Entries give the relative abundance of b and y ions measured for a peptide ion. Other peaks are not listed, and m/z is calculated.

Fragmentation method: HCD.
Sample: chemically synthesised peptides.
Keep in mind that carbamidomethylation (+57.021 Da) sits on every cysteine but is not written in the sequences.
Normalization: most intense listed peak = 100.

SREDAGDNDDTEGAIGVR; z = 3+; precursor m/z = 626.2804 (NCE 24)
175.119:8 "y1+", 244.140:3 "b2+"
274.187:3 "y2+", 331.209:38 "y3+"
366.151:2 "b7++", 373.183:2 "b3+"
401.725:4 "y8++", 423.173:6 "b8++"
444.293:29 "y4+", 480.686:10 "b9++"
488.210:6 "b4+", 515.330:14 "y5+"
538.200:8 "b10++", 559.247:13 "b5+"
572.352:100 "y6+", 588.724:36 "b11++"
616.269:10 "b6+", 653.245:9 "b12++"
681.756:11 "b13++", 701.394:39 "y7+"
717.274:13 "b14++", 731.295:14 "b7+"
773.816:2 "b15++", 802.442:18 "y8+"
845.338:8 "b8+", 917.469:10 "y9+"
960.365:9 "b9+", 1032.496:4 "y10+"
1075.392:17 "b10+", 1176.440:5 "b11+"
1433.541:5 "b14+"

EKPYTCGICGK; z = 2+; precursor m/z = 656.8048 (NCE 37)
147.113:10 "y1+", 204.134:23 "y2+"
258.145:7 "b2+", 347.654:1 "y6++"
355.198:2 "b3+", 364.165:100 "y3+"
477.249:14 "y4+", 518.261:1 "b4+"
528.236:24 "y9++", 534.270:41 "y5+"
694.301:47 "y6+", 795.349:91 "y7+"
958.412:46 "y8+", 1055.465:84 "y9+"

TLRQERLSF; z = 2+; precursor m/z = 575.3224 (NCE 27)
166.086:91 "y1+", 215.139:37 "b2+"
253.118:98 "y2+", 371.240:33 "b3+"
392.725:100 "b6++", 449.267:46 "b7++"
468.257:25 "y7++", 492.783:77 "b8++"
522.303:81 "y4+", 524.799:21 "y8++"
628.341:51 "b5+", 651.346:29 "y5+"
779.405:95 "y6+"

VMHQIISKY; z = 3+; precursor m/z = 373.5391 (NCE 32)
182.081:100 "y1+", 310.176:96 "y2+"
368.175:88 "b3+", 444.751:49 "y7++"
496.234:84 "b4+", 609.318:20 "b5+"
751.435:28 "y6+"

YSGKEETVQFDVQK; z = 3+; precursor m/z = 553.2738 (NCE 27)
147.113:13 "y1+", 251.103:27 "b2+"
275.171:16 "y2+", 283.134:1 "b5++"
308.124:1 "b3+", 318.671:8 "y5++"
347.656:2 "b6++", 374.240:19 "y3+"
382.701:14 "y6++", 398.180:21 "b7++"
432.235:6 "y7++", 436.219:3 "b4+"
447.714:7 "b8++", 482.759:1 "y8++"
489.267:30 "y4+", 511.743:10 "b9++"
565.262:4 "b5+", 585.277:1 "b10++"
636.335:100 "y5+", 642.791:5 "b11++"
675.849:4 "y11++", 692.325:1 "b12++"
694.304:10 "b6+", 704.359:51 "y12++"
747.875:84 "y13++", 756.354:1 "b13++"
764.394:99 "y6+", 795.352:64 "b7+"
863.462:11 "y7+", 894.420:25 "b8+"
964.510:4 "y8+", 1022.479:4 "b9+"
1093.552:3 "y9+", 1222.595:4 "y10+"
1284.574:1 "b11+"

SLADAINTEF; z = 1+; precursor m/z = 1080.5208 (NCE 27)
166.086:1 "y1+", 201.123:9 "b2+"
272.160:8 "b3+", 295.129:5 "y2+"
387.187:24 "b4+", 396.177:6 "y3+"
458.225:100 "b5+", 510.219:15 "y4+"
571.309:45 "b6+", 623.304:10 "y5+"
685.352:11 "b7+", 694.341:2 "y6+"
786.399:21 "b8+", 809.368:2 "y7+"
880.405:8 "y8+", 915.442:9 "b9+"

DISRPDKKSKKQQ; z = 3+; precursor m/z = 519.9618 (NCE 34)
147.076:43 "y1+", 229.118:8 "b2+"
373.730:22 "y6++", 403.230:5 "y3+"
437.777:100 "y7++", 470.764:26 "b8++"
472.251:5 "b4+", 514.280:79 "b9++"
531.325:6 "y4+", 578.328:11 "b10++"
618.357:38 "y5+", 642.375:9 "b11++"
665.383:57 "y11++", 684.331:90 "b6+"
706.404:20 "b12++", 746.452:10 "y6+"
812.426:19 "b7+"

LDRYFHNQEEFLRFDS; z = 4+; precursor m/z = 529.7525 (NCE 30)
106.050:26 "y1+", 221.077:6 "y2+"
229.118:5 "b2+", 368.145:3 "y3+"
385.219:4 "b3+", 392.703:9 "y6++"
416.709:21 "b6++", 473.730:38 "b7++"
524.246:68 "y4+", 537.759:67 "b8++"
583.622:16 "b13+++", 602.281:99 "b9++"
637.330:79 "y5+", 666.802:100 "b10++"
668.306:9 "y15+++", 670.987:49 "b15+++"
695.351:21 "b5+", 740.336:20 "b11++"
784.399:46 "y6+", 832.410:21 "b6+"
913.441:7 "y7+", 946.453:8 "b7+"

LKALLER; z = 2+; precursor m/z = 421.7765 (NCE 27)
175.119:4 "y1+", 242.186:10 "b2+"
304.162:2 "y2+", 313.223:4 "b3+"
365.235:26 "y6++", 417.246:7 "y3+"
426.307:1 "b4+", 530.330:15 "y4+"
539.392:1 "b5+", 601.367:100 "y5+"
729.462:7 "y6+"

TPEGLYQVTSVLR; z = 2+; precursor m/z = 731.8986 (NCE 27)
175.119:9 "y1+", 199.108:25 "b2+"
288.203:8 "y2+", 328.150:20 "b3+"
385.172:19 "b4+", 387.271:4 "y3+"
474.303:13 "y4+", 483.274:2 "y8++"
498.256:30 "b5+", 539.816:1 "y9++"
575.351:39 "y5+", 632.848:5 "y11++"
661.319:13 "b6+", 674.420:37 "y6+"
681.375:100 "y12++", 789.378:8 "b7+"
802.478:58 "y7+", 888.446:8 "b8+"
965.541:98 "y8+", 989.494:3 "b9+"
1076.526:1 "b10+", 1078.625:17 "y9+"
1135.647:52 "y10+", 1175.594:1 "b11+"
1264.690:30 "y11+", 1288.678:2 "b12+"
1361.742:2 "y12+"

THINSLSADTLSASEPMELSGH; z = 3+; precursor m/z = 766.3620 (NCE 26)
239.114:8 "b2+", 300.130:8 "y3+"
385.679:27 "y7++", 413.214:5 "y4+"
470.230:10 "b9++", 520.754:32 "b10++"
553.273:5 "b5+", 577.296:8 "b11++"
620.812:8 "b12++", 656.331:7 "b13++"
666.357:11 "b6+", 673.297:7 "y6+"
753.389:7 "b7+", 770.350:100 "y7+"
824.426:8 "b8+", 899.393:16 "y8+"
939.453:16 "b9+", 986.425:45 "y9+"
1040.501:29 "b10+", 1057.462:20 "y10+"
1144.494:33 "y11+", 1153.585:14 "b11+"
1527.729:5 "b15+"